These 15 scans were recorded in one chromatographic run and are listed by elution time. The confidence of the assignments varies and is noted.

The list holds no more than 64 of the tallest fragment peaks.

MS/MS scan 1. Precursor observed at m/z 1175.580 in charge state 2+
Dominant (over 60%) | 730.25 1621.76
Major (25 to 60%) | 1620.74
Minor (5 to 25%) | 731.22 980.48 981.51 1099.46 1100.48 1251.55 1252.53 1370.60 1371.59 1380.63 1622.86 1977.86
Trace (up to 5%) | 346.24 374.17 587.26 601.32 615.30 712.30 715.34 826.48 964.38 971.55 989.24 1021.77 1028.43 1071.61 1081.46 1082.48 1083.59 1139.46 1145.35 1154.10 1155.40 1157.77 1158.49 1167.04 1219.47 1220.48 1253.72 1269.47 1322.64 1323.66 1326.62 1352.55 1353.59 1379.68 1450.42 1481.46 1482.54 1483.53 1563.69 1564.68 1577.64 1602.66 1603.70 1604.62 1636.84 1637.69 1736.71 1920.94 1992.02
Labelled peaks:
601.32: y6+
826.48: y8+ +PQ
980.48: y10+ +PG
1251.55: y13+ +P[Oxidation]GT
1322.64: y14+ +A
1379.68: y15+ +G
1620.74: y18+ +GP[Oxidation]A
374.17: b2+ +[TMT6plex]-GS
615.30: b5+ +P[Oxidation]GA
730.25: b6+ +D
971.55: b9+ +GP[Oxidation]A
1028.43: b10+ +G
1099.46: b11+ +A
1269.47: b13+ +P[Oxidation]G
1370.60: b14+ +T
1621.76: b17+ +PGP
1602.66: y18-H2O+
1352.55: b14-H2O+
1353.59: b14-NH3+
1071.61: a11+
731.22: b6+ iso1
981.51: y10+ iso1
1100.48: b11+ iso1
1252.53: y13+ iso1
1622.86: b17+ iso1
First choice: [TMT6plex]-GSP[Oxidation]GADGP[Oxidation]AGAP[Oxidation]GTPGPQGIAGQR, probability 0.70

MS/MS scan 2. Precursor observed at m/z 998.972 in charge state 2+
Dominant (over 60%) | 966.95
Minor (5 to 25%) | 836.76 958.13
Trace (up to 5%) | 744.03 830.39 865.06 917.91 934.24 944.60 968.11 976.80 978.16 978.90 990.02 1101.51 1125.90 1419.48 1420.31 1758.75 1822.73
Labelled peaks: no ion series assigned
First choice: [TMT6plex]-GEQGFM[Oxidation]GNTGPTGAVGDR at M+1, probability 0.35

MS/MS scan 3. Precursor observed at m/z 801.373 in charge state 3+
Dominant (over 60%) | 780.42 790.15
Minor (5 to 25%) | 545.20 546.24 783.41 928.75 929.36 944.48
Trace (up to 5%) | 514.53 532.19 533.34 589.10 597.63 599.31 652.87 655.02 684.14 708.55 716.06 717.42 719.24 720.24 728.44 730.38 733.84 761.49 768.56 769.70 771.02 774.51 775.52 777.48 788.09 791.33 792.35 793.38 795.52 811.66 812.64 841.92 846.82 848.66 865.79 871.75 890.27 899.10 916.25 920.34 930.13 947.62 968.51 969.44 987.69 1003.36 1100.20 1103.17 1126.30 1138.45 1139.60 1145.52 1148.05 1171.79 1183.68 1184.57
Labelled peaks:
545.20: y4+
841.92: y14++
719.24: b4+
717.42: b10++
929.36: b14++
546.24: y4+ iso1
First choice: [TMT6plex]-TIC[Carbamidomethyl]DWEGGREPPNDPC[Carbamidomethyl]LR at M+1, probability 0.20; alternatively [TMT6plex]-TIC[Carbamidomethyl]DWEGGREPPN[Deamidated]DPC[Carbamidomethyl]LR, probability 0.15

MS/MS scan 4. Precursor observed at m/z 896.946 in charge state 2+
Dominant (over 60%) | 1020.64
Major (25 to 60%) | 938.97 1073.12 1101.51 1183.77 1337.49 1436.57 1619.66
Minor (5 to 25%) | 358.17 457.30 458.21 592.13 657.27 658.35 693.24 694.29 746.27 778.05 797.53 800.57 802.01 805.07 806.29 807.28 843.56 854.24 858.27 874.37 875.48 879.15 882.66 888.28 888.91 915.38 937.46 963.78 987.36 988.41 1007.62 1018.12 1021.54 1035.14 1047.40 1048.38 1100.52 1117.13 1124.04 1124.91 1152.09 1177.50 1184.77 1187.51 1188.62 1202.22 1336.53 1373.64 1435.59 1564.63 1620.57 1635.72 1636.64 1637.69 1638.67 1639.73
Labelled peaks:
693.24: y6+
806.29: y7+ +I
1047.40: y9+ +QL
1336.53: y11+ +C[Carbamidomethyl]E
1435.59: y12+ +V
358.17: b1+ +[TMT6plex]-Q
457.30: b2+ +V
746.27: b4+ +C[Carbamidomethyl]E
874.37: b5+ +Q
987.36: b6+ +L
1100.52: b7+ +I
1187.51: b8+ +S
1373.64: b10+ +GQ[Deamidated]
694.29: y6+ iso1
First choice: [TMT6plex]-QVC[Carbamidomethyl]EQLISGQ[Deamidated]MNR, probability 0.65; alternatively [TMT6plex]-QVC[Carbamidomethyl]EQ[Deamidated]LISGQMNR, probability 0.10; alternatively [TMT6plex]-QVC[Carbamidomethyl]EQLISGQMN[Deamidated]R, probability 0.05
Positional isomers that this scan does not fully resolve.

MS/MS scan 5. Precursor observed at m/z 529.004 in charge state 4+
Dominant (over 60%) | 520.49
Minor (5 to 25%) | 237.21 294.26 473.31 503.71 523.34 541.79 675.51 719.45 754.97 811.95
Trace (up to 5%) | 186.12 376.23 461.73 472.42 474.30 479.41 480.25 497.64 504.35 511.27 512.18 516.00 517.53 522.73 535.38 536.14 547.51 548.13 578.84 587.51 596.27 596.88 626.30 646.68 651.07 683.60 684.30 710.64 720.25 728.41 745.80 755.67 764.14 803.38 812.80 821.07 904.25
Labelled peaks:
473.31: y2+ +PK[TMT6plex]
237.21: y2++
294.26: y3++ +N
479.41: y7++
522.73: y8++ +S
596.27: y9++ +F
675.51: y11++ +GT
764.14: b6+
535.38: b9++ +GTF
578.84: b10++ +S
803.38: b7-H2O+
719.45: b13-H2O++
754.97: b14-H2O++
811.95: b15-H2O++
474.30: y2+ iso1
First choice: C[Carbamidomethyl]DQC[Carbamidomethyl]SLGTFSLDAANPK[TMT6plex], probability 0.99
Intensity explained: 37%
Bonds covered: 6 of 16
Protein: Laminin subunit alpha-5 (LAMA5, O15230)

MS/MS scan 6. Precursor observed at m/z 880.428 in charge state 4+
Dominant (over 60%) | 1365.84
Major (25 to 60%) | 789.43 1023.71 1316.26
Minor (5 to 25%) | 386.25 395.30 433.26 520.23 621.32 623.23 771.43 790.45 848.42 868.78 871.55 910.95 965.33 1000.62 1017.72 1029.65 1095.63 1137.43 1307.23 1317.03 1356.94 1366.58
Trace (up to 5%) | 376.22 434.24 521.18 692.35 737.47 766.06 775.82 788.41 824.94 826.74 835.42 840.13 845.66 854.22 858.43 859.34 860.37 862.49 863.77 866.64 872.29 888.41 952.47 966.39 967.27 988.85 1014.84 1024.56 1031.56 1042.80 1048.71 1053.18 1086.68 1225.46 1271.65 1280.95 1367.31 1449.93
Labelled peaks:
376.22: y1+ +K[TMT6plex]
433.26: y2+ +G
520.23: y3+ +S
621.32: y4+ +T
692.35: y5+ +A
789.43: y6+ +P
395.30: y6++
1023.71: y19++
965.33: b8+
952.47: b18++
1031.56: b20++ +AS
1095.63: b21++ +Q
1316.26: b26++
1365.84: b27++ +V
771.43: y6-H2O+
871.55: y7-NH3+
434.24: y2+ iso1
521.18: y3+ iso1
790.45: y6+ iso1
966.39: b8+ iso1
First choice: FHTSTYDLPGPEGAGPFEASQPADSAVPATSGK[TMT6plex], probability 0.99
Intensity explained: 59%
Bonds covered: 12 of 32
Protein: Microtubule-associated protein 1A (MAP1A, P78559)

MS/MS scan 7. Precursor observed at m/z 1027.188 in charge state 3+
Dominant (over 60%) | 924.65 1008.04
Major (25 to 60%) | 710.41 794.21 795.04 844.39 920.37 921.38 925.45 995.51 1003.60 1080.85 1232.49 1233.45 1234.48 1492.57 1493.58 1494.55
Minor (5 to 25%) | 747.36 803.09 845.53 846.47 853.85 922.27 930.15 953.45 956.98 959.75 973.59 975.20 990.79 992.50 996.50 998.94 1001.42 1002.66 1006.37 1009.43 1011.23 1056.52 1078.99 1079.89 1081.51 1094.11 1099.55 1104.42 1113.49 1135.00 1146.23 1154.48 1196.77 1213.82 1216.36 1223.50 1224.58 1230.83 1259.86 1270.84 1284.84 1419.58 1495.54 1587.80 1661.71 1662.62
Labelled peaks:
747.36: y4+
844.39: y5+ +P
973.59: y6+ +Q[Deamidated]
1223.50: y8+ +YS
1419.58: y10+ +PV
710.41: y10++
1587.80: y12+ +PA
794.21: y12++
924.65: y14++ +PY
1080.85: y17++ +PSQ
1146.23: y18++ +M
920.37: b8+
1104.42: b10+ +PS
1232.49: b11+ +Q
1492.57: b13+ +PY
1001.42: b18-H2O++
845.53: y5+ iso1
1224.58: y8+ iso1
1493.58: b13+ iso1
First choice: [TMT6plex]-SAGASGEMPSQPYPAPVYSQ[Deamidated]PEELK[TMT6plex], probability 0.70

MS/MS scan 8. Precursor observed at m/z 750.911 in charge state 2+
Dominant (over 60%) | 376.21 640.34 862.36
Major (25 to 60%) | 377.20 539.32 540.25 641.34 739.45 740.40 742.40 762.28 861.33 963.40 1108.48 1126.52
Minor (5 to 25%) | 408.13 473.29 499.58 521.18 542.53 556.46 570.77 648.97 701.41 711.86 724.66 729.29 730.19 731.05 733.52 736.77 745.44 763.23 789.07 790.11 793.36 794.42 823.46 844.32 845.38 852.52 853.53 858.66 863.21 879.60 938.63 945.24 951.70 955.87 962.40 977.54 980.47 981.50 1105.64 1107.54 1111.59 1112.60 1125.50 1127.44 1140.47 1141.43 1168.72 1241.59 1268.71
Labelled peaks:
376.21: y1+ +K[TMT6plex]
539.32: y2+ +Y
640.34: y3+ +T
739.45: y4+ +V
852.52: y5+ +L
980.47: y6+ +Q
408.13: b3+ +DYE
521.18: b4+ +L
762.28: b6+ +QL
861.33: b7+ +V
962.40: b8+ +T
1125.50: b9+ +Y
844.32: b7-NH3+
1107.54: b9-H2O+
1108.48: b9-NH3+
377.20: y1+ iso1
First choice: DYELQLVTYK[TMT6plex], probability 0.99
Intensity explained: 43%
Bonds covered: 7 of 9
Protein: Plectin (PLEC, Q15149)

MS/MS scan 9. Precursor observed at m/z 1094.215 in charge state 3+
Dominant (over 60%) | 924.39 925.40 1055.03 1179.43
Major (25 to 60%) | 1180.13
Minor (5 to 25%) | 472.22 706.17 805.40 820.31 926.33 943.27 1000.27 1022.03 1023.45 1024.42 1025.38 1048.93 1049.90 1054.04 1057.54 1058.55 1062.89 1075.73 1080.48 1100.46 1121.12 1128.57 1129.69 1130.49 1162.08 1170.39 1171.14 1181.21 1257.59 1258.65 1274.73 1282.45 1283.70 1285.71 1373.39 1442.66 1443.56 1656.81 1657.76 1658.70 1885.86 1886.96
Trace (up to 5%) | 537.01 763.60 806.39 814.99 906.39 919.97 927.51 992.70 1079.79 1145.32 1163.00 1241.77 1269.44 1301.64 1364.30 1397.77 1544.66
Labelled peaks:
924.39: y9+
1023.45: y10+ +V
1282.45: y12+ +C[Carbamidomethyl]V
919.97: y17++
1162.08: y22++
1269.44: y24++ +SQ
472.22: b2+ +[TMT6plex]-IE
1057.54: b8+
1128.57: b9+ +A
1257.59: b10+ +E
1442.66: b12+ +GQ
1656.81: b14+ +TL
1000.27: b17++ +DLN
1080.48: b18++ +C[Carbamidomethyl]
1129.69: b19++ +V
1179.43: b20++ +V
906.39: y9-H2O+
925.40: y9+ iso1
1024.42: y10+ iso1
1258.65: b10+ iso1
First choice: [TMT6plex]-IEPSSSQVAEGQTLDLNC[Carbamidomethyl]VVPGQSHAQVT, probability 0.90
Intensity explained: 47%
Bonds covered: 12 of 28
Protein: Basement membrane-specific heparan sulfate proteoglycan core protein (HSPG2, P98160)

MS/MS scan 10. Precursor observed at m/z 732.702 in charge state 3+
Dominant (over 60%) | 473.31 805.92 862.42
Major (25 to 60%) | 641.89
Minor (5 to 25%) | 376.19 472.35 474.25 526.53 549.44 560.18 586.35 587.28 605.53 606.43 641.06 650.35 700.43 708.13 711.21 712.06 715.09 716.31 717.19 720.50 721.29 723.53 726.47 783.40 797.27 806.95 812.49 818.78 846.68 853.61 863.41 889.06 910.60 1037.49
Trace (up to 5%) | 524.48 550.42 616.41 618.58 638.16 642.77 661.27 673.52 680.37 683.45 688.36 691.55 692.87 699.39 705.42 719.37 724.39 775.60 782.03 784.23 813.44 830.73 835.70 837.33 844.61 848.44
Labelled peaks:
473.31: y2+ +PK[TMT6plex]
586.35: y3+ +L
699.39: y4+ +L
1037.49: b9+
805.92: b14++
862.42: b15++ +L
853.61: b15-H2O++
376.19: b3+ or y1+
474.25: y2+ iso1
587.28: y3+ iso1
First choice: FLDGNEM[Oxidation]TLADC[Carbamidomethyl]NLLPK[TMT6plex], probability 0.85
Intensity explained: 50%
Bonds covered: 4 of 16
Protein: Chloride intracellular channel protein 4 (CLIC4, Q9Y696)

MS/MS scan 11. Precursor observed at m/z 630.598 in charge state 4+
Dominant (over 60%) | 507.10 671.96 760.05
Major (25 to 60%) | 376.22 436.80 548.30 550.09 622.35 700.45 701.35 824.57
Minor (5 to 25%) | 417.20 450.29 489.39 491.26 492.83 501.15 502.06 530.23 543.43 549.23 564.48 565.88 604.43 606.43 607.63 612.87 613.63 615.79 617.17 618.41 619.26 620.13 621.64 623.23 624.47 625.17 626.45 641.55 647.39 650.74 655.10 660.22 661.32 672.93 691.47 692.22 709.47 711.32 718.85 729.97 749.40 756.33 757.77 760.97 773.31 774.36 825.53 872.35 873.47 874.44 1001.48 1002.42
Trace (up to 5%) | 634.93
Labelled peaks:
530.23: y4+
655.10: y10++
711.32: y11++ +L
760.05: y12++ +P
507.10: y12+++
824.57: y13++ +E
417.20: b4+
660.22: b6+ +DQ
773.31: b7+ +L
872.35: b8+ +V
1001.48: b9+ +E
606.43: b11++ +PL
634.93: b12++ +G
756.33: b7-NH3+
550.09: b10++ or y13+++
774.36: b7+ iso1
873.47: b8+ iso1
1002.42: b9+ iso1
First choice: M[Oxidation]GLVDQLVEPLGPGLK[TMT6plex]PPEER, probability 0.99
Intensity explained: 39%
Bonds covered: 9 of 20
Protein: Trifunctional enzyme subunit alpha, mitochondrial (HADHA, P40939)

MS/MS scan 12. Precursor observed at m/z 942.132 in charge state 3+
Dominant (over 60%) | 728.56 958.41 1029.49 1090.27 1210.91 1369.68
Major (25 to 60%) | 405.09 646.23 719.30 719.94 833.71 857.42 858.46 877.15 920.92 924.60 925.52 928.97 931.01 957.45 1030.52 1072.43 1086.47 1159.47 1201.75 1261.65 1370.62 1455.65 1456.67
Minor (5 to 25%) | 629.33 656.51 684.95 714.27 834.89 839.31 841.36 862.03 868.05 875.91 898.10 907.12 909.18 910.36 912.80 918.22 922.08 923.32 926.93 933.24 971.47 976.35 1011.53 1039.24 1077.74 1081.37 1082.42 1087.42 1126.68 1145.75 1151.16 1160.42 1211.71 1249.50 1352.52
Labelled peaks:
405.09: y4+
646.23: y6+ +QI
957.45: y9+ +PDV
1072.43: y10+ +D
1159.47: y11+ +S
1369.68: y13+ +PL
1456.67: y14+ +S
857.42: b5+
958.41: b6+ +T
1029.49: b7+ +A
1086.47: b8+ +G
684.95: b11++ +PQG
1455.65: b12+ +S
728.56: b12++
833.71: b14++ +PL
877.15: b15++ +S
1090.27: b19++
1210.91: b21++ +QI
629.33: y6-NH3+
839.31: b5-H2O+
1011.53: b7-H2O+
719.30: b12-H2O++
868.05: b15-H2O++
925.52: b16-H2O++
1201.75: b21-H2O++
858.46: b5+ iso1
1030.52: b7+ iso1
1087.42: b8+ iso1
1160.42: y11+ iso1
1370.62: y13+ iso1
First choice: [TMT6plex]-YTLSYTAGPQGSPLSDPDVQITGNN, probability 0.90
Intensity explained: 64%
Bonds covered: 11 of 24
Protein: Basement membrane-specific heparan sulfate proteoglycan core protein (HSPG2, P98160)

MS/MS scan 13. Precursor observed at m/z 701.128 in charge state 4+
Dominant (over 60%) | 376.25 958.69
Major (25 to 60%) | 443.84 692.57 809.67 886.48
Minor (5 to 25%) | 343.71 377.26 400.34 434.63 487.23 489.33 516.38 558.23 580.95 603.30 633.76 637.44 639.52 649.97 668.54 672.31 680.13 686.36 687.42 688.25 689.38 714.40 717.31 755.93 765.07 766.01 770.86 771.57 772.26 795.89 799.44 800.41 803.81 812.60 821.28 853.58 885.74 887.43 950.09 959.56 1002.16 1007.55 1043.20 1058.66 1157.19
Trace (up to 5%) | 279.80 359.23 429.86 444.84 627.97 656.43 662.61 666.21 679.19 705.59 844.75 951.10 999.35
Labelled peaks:
376.25: y1+ +K[TMT6plex]
489.33: y2+ +I
603.30: y3+ +N
717.31: y4+ +N
516.38: y7++ +NEA
637.44: y9++ +LE
795.89: y12++ +SET
853.58: y13++ +D
958.69: y15++ +PL
1002.16: y16++ +S
1058.66: y17++ +L
487.23: b3+ +[TMT6plex]-ASV
558.23: b4+ +A
686.36: b5+ +Q
799.44: b6+ +L
400.34: b6++
886.48: b7+ +S
443.84: b7++
649.97: b11++
714.40: b12++ +E
765.07: b13++ +T
1007.55: b17++
1157.19: b20++ +ANN
755.93: b13-H2O++
812.60: b14-H2O++
377.26: y1+ iso1
887.43: b7+ iso1
First choice: [TMT6plex]-ASVAQLSPLDSETLENEANNIK[TMT6plex], probability 0.99
Intensity explained: 56%
Bonds covered: 16 of 21
Protein: Laminin subunit gamma-1 (LAMC1, P11047)

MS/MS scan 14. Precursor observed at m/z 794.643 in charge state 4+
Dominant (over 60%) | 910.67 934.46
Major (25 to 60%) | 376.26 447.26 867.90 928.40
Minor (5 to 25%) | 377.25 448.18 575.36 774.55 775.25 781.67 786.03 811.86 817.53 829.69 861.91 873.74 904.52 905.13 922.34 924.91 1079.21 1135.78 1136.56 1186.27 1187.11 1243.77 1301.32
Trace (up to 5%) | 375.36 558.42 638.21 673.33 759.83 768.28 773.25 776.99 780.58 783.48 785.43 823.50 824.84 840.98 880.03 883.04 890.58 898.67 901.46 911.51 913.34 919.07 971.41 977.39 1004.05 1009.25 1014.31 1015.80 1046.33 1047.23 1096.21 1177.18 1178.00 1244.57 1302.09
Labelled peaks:
376.26: y1+ +K[TMT6plex]
447.26: y2+ +A
575.36: y3+ +Q
786.03: y12++
638.21: b5+
1046.33: b9+
1079.21: b19++
1135.78: b20++ +L
1186.27: b21++ +T
1243.77: b22++ +D
1301.32: b23++ +D
867.90: b23+++
910.67: b24+++ +Q
904.52: b24-H2O+++
829.69: b22+++ or b15-H2O++
934.46: y23+++ or b25+++
377.25: y1+ iso1
448.18: y2+ iso1
First choice: MDEYVASLHLPSFDAHLTELTDDQAK[TMT6plex], probability 0.99
Intensity explained: 64%
Bonds covered: 10 of 25
Protein: S-adenosylhomocysteine hydrolase-like protein 1 (AHCYL1, O43865)

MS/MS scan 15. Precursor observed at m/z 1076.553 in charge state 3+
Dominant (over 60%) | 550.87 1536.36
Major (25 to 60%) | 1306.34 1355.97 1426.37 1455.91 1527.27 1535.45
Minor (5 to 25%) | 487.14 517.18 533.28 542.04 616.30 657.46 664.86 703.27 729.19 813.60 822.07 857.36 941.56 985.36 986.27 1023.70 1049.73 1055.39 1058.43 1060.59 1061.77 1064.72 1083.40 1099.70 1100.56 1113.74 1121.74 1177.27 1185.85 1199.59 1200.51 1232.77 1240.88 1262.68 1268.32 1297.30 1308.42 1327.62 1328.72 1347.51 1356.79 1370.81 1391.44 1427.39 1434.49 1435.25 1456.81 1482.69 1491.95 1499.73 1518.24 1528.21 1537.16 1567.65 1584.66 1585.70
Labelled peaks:
517.18: y5+
703.27: y7+ +GE
1100.56: y10+ +QLR
550.87: y10++
822.07: y15++
1306.34: y23++
1435.25: y25++ +QE
487.14: b2+ +[TMT6plex]-EQ
616.30: b3+ +E
857.36: b5+ +LQ
985.36: b6+ +Q
1199.59: b8+ +TL
1327.62: b9+ +Q
1585.70: b11+ +Q[Deamidated]E
1064.72: b16++
1355.97: b21++
1455.91: b23++ +AE
1491.95: b24++ +A
1527.27: b25++ +A
941.56: b14-H2O++
1482.69: b24-H2O++
1518.24: b25-H2O++
1200.51: b8+ iso1
First choice: [TMT6plex]-EQELQQTLQQ[Deamidated]EQSVLDQLRGEAEAAR, probability 0.40; alternatively [TMT6plex]-EQELQQTLQQEQSVLDQLRGEAEAAR at M+1, probability 0.35; alternatively [TMT6plex]-EQELQQ[Deamidated]TLQQEQSVLDQLRGEAEAAR, probability 0.10; alternatively [TMT6plex]-EQELQQTLQ[Deamidated]QEQSVLDQLRGEAEAAR, probability 0.05
Protein: Plectin (PLEC, Q15149)

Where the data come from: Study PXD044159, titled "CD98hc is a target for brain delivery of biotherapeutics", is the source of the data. The sample under study is from Homo sapiens. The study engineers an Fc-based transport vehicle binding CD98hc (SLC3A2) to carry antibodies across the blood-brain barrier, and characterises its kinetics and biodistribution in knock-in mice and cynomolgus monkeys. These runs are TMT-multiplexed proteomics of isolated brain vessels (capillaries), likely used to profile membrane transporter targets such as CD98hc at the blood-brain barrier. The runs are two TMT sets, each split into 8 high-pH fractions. Digested with trypsin. Instrument and fragmentation method: Orbitrap Fusion, CID. Low-resolution MS/MS; allow 0.5 m/z on fragment masses.